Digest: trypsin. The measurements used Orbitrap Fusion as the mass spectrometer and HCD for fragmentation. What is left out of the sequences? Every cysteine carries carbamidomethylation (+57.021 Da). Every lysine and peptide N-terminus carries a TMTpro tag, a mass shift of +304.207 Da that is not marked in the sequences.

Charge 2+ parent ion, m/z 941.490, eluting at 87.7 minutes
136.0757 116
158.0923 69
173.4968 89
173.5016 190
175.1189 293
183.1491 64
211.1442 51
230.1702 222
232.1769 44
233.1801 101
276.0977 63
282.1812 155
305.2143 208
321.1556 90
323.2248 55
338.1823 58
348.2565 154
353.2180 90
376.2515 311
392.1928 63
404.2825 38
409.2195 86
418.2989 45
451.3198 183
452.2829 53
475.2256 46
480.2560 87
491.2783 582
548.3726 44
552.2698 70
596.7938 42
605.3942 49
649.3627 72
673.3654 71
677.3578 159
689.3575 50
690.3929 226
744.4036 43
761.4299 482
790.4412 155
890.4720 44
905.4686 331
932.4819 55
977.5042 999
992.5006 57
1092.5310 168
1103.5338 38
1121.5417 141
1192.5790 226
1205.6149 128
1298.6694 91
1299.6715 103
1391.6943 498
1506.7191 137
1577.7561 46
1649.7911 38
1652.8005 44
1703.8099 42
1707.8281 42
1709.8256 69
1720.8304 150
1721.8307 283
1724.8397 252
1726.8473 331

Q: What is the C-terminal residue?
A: Arginine, i.e. R.

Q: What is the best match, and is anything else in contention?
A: {"ADWLDSEAPLAAYR": "99%"}

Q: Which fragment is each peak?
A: 136.0757 [imm. Y] | 158.0923 [y1-NH3] | 175.1189 [y1] | 183.1491 [int. PL-CO] | 211.1442 [int. PL] | 282.1812 [int. APL] | 305.2143 [tag ion] | 321.1556 [y2-NH3] | 338.1823 [y2] | 348.2565 [a1] | 353.2180 [int. APLA] | 376.2515 [b1] | 392.1928 [y3-NH3] | 409.2195 [y3] | 480.2560 [y4] | 491.2783 [b2] | 649.3627 [a3] | 673.3654 [y6-NH3] | 677.3578 [b3] | 690.3929 [y6] | 744.4036 [y7-NH3] | 761.4299 [y7] | 790.4412 [b4] | 890.4720 [y8] | 905.4686 [b5] | 932.4819 [precursor-H2O(2+)] | 977.5042 [y9] | 992.5006 [b6] | 1092.5310 [y10] | 1103.5338 [b7-H2O] | 1121.5417 [b7] | 1192.5790 [b8] | 1205.6149 [y11] | 1391.6943 [y12] | 1506.7191 [y13]

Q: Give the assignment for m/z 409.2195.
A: The signal at m/z 409.2195 is annotated y3: the last 3 residues (AYR), charge 1+.

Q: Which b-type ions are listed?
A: b1, b2, b3, b4, b5, b6, b7 and b8.

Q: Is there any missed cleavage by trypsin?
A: Missed sites: 0.

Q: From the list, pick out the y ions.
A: y1, y2, y3, y4, y6, y7, y8, y9, y10, y11, y12 and y13.